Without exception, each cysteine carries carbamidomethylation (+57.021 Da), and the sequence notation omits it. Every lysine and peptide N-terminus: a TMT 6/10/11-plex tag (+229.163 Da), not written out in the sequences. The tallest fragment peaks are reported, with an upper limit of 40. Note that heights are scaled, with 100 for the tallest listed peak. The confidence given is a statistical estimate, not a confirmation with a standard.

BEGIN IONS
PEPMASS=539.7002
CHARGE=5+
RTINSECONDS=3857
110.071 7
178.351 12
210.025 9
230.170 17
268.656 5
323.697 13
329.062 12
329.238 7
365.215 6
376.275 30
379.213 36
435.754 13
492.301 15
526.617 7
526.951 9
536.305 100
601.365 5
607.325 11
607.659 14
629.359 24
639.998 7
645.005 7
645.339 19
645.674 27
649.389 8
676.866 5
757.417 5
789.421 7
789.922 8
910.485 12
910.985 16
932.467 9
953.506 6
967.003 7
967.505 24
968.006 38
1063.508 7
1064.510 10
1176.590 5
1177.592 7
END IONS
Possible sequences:
#1 VYHQLMGHRPQLENLLCK (99%)
Elemental formula: C114[13C]8H198N32[15N]2O30S2; Monoisotopic mass: 2693.4664 Da; Explained intensity: 50%; Backbone bonds with an ion: 9 of 17; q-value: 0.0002; Precursor neutral mass: 2693.465 Da
Explained peaks: 110.071 (H immonium), 230.170 (cleaved tag), 268.656 (y2^2+), 329.238 (b1), 376.275 (y1), 379.213 (b4^2+), 435.754 (b5^2+), 492.301 (b2), 536.305 (y2), 601.365 (a3), 629.359 (b3), 645.005 (b14^3+), 649.389 (y3), 757.417 (b4), 789.421 (y17^3+), 967.003 (b14^2+)

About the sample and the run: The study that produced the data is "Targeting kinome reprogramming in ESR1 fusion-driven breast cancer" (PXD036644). Organisms in this study: Homo sapiens and Mus musculus. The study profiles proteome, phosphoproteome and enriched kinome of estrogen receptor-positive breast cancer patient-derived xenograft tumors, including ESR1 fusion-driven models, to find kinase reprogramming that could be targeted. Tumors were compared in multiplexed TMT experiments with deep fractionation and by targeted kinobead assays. Experimental condition: material: patient-derived xenograft tumor; clinical group: ER-positive breast cancer; fraction: 04. Peptides were generated by digestion with trypsin. Instrument: LTQ Orbitrap; fragmentation: HCD.